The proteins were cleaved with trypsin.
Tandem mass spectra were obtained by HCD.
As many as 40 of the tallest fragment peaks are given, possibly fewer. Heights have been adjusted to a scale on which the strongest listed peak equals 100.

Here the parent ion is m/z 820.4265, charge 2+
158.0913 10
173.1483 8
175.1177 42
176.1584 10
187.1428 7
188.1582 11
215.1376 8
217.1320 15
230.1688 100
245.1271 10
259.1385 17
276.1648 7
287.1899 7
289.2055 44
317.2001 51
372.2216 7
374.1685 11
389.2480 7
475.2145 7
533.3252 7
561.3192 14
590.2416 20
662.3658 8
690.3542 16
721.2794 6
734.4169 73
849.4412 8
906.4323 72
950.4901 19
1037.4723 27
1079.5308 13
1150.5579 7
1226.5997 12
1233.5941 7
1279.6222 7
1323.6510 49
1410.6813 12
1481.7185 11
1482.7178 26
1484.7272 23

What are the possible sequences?
[+229.1629]-SPFETDMLTLTR [99%]

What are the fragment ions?
158.0913: y1-NH3
175.1177: y1
187.1428: internal-LT-CO
215.1376: internal-LT
217.1320: internal-PF-CO
230.1688: intact tag
245.1271: internal-PF
259.1385: y2-NH3
276.1648: y2
289.2055: a1
317.2001: b1
372.2216: y3-NH3
374.1685: internal-PFE
389.2480: y3
475.2145: internal-PFET
533.3252: a3
561.3192: b3
590.2416: internal-PFETD
662.3658: a4
690.3542: b4
721.2794: internal-PFETDM
734.4169: y6
849.4412: y7
906.4323: b6
950.4901: y8
1037.4723: b7
1079.5308: y9
1150.5579: b8
1226.5997: y10
1233.5941: b9-H2O
1323.6510: y11

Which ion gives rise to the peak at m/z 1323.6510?
That's y11 at m/z 1323.6510, in other words the last 11 residues (PFETDMLTLTR), charge 1+.